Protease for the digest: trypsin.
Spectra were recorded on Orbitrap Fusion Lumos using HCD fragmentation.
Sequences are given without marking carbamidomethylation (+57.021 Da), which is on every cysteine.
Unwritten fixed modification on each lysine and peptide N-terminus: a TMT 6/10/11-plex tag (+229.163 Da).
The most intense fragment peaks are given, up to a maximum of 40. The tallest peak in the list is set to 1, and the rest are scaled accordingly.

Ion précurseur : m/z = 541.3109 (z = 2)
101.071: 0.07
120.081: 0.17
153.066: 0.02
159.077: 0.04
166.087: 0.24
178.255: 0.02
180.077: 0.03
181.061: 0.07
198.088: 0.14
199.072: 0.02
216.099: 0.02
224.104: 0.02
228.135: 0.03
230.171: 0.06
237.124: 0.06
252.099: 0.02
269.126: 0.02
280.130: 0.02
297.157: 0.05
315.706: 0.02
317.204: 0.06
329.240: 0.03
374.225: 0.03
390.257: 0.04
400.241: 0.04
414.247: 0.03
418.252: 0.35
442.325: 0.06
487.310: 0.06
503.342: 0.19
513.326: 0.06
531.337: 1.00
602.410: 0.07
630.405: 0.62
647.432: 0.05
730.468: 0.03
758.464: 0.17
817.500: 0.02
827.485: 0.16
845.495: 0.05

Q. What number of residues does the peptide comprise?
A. It has 8 residues.

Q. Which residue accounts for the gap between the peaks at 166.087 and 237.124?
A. The spacing comes out at 71.037. That corresponds to alanine (A), residue mass 71.037.

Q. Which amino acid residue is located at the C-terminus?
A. Phenylalanine [F].

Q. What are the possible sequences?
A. STIVQSAF
Chance of being right: 99%
Not ruled out: none in contention

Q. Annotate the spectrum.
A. 531.337 b3, 630.405 b4, 418.252 b2, 166.087 y1, 503.342 a3, 758.464 b5, 120.081 Imm-F, 827.485 b6-H2O, 198.088 internal QS-H2O, 602.410 a4, 101.071 Imm-Q, 513.326 b3-H2O, 230.171 tag ion, 237.124 y2, 317.204 b1, 845.495 b6, 159.077 internal SA, 400.241 b2-H2O, 390.257 a2, 730.468 a5, 228.135 internal VQ, 216.099 internal QS, 817.500 a6

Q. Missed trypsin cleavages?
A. It has none.

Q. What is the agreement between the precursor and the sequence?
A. That is an error of +5.0 ppm, since the calculated m/z is 541.3082.

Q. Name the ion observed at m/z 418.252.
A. Assignment for m/z 418.252: b2, i.e. the first 2 residues (ST), charge 1+.